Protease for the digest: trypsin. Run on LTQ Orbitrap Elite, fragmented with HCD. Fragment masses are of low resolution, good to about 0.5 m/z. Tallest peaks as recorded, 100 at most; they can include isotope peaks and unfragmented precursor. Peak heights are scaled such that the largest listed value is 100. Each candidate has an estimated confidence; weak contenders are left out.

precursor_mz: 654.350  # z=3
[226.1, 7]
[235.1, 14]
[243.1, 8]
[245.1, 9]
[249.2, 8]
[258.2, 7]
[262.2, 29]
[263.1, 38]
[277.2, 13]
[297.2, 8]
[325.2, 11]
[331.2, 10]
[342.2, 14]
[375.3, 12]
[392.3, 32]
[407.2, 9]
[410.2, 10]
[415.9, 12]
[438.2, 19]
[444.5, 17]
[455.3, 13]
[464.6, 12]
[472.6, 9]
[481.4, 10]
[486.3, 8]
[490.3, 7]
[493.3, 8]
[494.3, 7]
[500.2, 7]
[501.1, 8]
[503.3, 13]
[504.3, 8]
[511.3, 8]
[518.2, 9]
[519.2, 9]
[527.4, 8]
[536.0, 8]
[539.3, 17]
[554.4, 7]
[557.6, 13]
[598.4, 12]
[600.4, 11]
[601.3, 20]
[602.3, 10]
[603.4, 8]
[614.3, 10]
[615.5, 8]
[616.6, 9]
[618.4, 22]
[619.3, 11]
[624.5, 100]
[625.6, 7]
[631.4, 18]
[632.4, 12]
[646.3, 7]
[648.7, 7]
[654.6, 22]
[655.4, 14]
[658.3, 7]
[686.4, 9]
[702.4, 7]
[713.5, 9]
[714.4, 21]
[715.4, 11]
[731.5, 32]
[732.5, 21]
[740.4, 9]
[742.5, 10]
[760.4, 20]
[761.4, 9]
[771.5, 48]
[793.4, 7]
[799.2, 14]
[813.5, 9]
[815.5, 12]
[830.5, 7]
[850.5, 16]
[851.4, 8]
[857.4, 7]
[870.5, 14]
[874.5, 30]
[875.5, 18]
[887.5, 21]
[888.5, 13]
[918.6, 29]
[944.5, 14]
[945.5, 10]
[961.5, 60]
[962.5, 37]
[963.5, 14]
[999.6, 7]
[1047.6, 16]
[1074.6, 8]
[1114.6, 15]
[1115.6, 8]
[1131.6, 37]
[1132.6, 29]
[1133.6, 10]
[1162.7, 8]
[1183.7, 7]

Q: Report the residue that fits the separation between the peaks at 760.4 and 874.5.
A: Peak-to-peak difference 114.1; matches asparagine (N), residue mass 114.0.

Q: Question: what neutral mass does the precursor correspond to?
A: 1960.028 Da [(m/z − 1.00728) × 3].

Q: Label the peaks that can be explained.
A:
262.2: y2 +DK
375.3: y3 +I
503.3: y4 +Q
631.4: y5 +Q
760.4: y6 +E
874.5: y7 +N
961.5: y8 +S
481.4: y8^2
1074.6: y9 +L
1131.6: y10 +G
243.1: b2 +QN
342.2: b3 +V
455.3: b4 +L
618.4: b5 +Y
731.5: b6 +L
830.5: b7 +V
887.5: b8 +G
444.5: b8^2
501.1: b9^2 +L
850.5: b15^2
245.1: y2-NH3
486.3: y4-NH3
614.3: y5-NH3
857.4: y7-NH3
226.1: b2-NH3
325.2: b3-NH3
713.5: b6-H2O
714.4: b6-NH3
813.5: b7-NH3
1183.7: b11-H2O
601.3: b11^2 or b5-NH3
619.3: b5 M+1
715.4: b6-NH3 M+1
761.4: y6 M+1
875.5: y7 M+1
888.5: b8 M+1
962.5: y8 M+1
1132.6: y10 M+1

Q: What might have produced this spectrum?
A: QNVLYLVGLSNEQQIDK (very high, 99%)

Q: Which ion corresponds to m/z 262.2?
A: Identity of m/z 262.2: y2 - the last 2 residues (DK), charge 1+.

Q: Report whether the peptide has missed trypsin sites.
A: No.

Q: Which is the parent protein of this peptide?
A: PhoH-like protein (Ccel_0574, B8I731, Ruminiclostridium cellulolyticum), residues 78 to 94.

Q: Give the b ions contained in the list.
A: b2, b3, b4, b5, b6, b7, b8, b9 and b15.